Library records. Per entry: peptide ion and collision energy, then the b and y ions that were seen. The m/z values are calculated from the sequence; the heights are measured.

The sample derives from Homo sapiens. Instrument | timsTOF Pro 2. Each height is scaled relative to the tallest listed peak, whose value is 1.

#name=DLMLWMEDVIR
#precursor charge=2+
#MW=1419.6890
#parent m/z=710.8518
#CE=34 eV
# m/z|Abund|label
360.159|0.77|b3
387.271|0.40|y3
473.243|0.95|b4
631.341|0.43|y5
659.322|0.55|b5
762.381|1.00|y6
948.461|0.52|y7
1061.545|0.17|y8
$$$$

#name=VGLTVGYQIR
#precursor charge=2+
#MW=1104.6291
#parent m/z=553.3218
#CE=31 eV
# m/z|Abund|label
270.181|0.12|b3
288.203|0.23|y2
371.229|0.18|b4
416.262|0.20|y3
470.297|0.20|b5
579.325|0.05|y4
636.346|1.00|y5
735.415|0.73|y6
818.441|0.10|b8
836.462|0.36|y7
949.547|0.04|y8
1006.568|0.04|y9
$$$$

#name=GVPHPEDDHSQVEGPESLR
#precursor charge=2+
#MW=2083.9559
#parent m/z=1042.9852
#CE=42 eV
# m/z|Abund|label
391.209|0.80|b4
658.352|1.00|y6
787.394|0.81|y7
847.358|0.46|b8
1101.553|0.78|y10
$$$$

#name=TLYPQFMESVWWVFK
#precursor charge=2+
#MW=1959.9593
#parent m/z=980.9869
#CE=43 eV
# m/z|Abund|label
215.139|0.29|b2
294.181|0.94|y2
378.202|0.80|b3
393.250|0.53|y3
475.255|0.31|b4
579.329|0.91|y4
603.314|1.00|b5
750.382|0.13|b6
765.408|0.80|y5
864.477|0.12|y6
881.423|0.47|b7
951.509|0.28|y7
1010.465|0.27|b8
1080.551|0.55|y8
1211.592|0.67|y9
1358.660|0.32|y10
1486.719|0.41|y11
$$$$